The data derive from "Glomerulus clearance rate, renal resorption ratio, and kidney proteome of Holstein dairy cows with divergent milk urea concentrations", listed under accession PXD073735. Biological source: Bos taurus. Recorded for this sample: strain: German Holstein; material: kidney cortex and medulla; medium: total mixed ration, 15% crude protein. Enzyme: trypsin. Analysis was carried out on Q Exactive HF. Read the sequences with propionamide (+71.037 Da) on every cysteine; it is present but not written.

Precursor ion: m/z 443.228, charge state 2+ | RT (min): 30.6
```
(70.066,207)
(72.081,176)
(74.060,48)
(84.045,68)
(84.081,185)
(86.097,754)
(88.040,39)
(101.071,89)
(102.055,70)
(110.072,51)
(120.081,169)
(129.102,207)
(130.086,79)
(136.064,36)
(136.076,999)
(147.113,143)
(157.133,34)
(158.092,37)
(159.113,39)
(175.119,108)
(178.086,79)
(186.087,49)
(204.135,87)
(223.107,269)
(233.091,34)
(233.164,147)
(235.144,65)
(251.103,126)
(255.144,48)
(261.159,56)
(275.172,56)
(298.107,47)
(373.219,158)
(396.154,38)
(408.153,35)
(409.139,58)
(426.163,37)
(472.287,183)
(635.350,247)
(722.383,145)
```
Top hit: YSYVTPR
Match probability: 99%
Could also be: none found
Intensity explained: 51%
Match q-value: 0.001
Ion assignments:
136.076  immonium Y
223.107  a2
635.350  y5
70.066  immonium P
472.287  y4
72.081  immonium V
373.219  y3
722.383  y6
251.103  b2
175.119  y1
255.144  y2-NH3
74.060  immonium T
396.154  b3-H2O
158.092  y1-NH3
233.091  b2-H2O